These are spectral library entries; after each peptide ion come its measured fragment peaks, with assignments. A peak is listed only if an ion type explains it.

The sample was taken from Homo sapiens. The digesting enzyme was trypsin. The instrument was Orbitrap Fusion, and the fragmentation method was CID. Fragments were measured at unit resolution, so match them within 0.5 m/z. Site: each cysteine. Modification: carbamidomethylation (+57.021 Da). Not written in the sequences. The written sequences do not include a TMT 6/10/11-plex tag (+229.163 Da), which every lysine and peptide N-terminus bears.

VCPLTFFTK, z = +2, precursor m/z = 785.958
301.14,16% (a1)
329.23,28% (b1)
376.30,21% (y1)
461.21,10% (a2)
477.28,18% (y2)
489.28,52% (b2)
621.79,11% (y8 2+)
624.46,22% (y3)
771.39,34% (y4)
776.90,23% (prec-H2O 2+)
800.52,16% (b5)
872.52,27% (y5)
947.61,39% (b6)
1082.68,100% (y7)
1083.63,10% (y7 13C)
1094.70,8% (b7)
1177.66,7% (b8-H2O)
1195.72,12% (b8)
1242.77,78% (y8)
1243.85,10% (y8 13C)
How sure: secure

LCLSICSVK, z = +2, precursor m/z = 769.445
343.16,50% (b1)
376.21,60% (y1)
475.22,23% (y2 or a2)
503.24,52% (b2)
703.35,52% (b4)
722.30,68% (y4)
760.49,47% (prec-H2O 2+)
816.54,45% (b5)
818.49,32% (y5-NH3)
835.36,84% (y5)
922.59,48% (y6)
1035.55,24% (y7)
1063.54,42% (b7)
1144.61,39% (b8-H2O)
1162.61,29% (b8)
1195.68,100% (y8)
How sure: secure